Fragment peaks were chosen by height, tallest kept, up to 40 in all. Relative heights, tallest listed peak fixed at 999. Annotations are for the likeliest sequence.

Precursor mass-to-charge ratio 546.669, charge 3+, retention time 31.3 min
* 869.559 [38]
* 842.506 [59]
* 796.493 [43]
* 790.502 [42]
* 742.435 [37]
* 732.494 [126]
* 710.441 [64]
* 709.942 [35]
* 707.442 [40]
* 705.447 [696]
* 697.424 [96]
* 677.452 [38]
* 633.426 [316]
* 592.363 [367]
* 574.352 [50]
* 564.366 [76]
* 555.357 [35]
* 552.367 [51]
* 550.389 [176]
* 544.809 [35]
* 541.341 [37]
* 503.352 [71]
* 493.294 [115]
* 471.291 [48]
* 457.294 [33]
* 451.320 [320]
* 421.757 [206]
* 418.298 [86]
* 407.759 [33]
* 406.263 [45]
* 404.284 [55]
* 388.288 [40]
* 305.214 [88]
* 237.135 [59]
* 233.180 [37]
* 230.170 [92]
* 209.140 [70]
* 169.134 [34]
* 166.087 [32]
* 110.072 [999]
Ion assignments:
451.32,y1 +K(+304.21)
550.39,y2 +V
697.42,y3 +M(+15.99)
796.49,y4 +V
406.26,b1 +(+304.21)-T
493.29,b2 +S
592.36,b3 +V
705.45,b4 +L
842.51,b5 +H
421.76,b5^2
471.29,b6^2 +V
544.81,b7^2 +M(+15.99)
633.43,y3-64
732.49,y4-64
869.56,y5-64
574.35,b3-18
564.37,a3
677.45,a4
209.14,internal HV-28
237.14,internal HV
110.07,immonium H
305.21,intact tag
Call: (+304.21)-TSVLHVM(+15.99)VK(+304.21)
Probability correct: 0.99
Intensity explained: 83%
Bonds covered: 8 of 8
Protein's organism: Homo sapiens
Neutral mass: 1636.985 Da
Order not fixed by the main ion series: none

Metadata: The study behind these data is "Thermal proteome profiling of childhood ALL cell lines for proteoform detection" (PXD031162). Sample: Homo sapiens. Recorded for this sample: material: cells; health: childhood B cell precursor acute lymphoblastic leukemia; extract: soluble protein after heat treatment; fraction: 56. Proteolytic enzyme: trypsin. The instrument in this experiment was Q Exactive HF; ions were fragmented by HCD.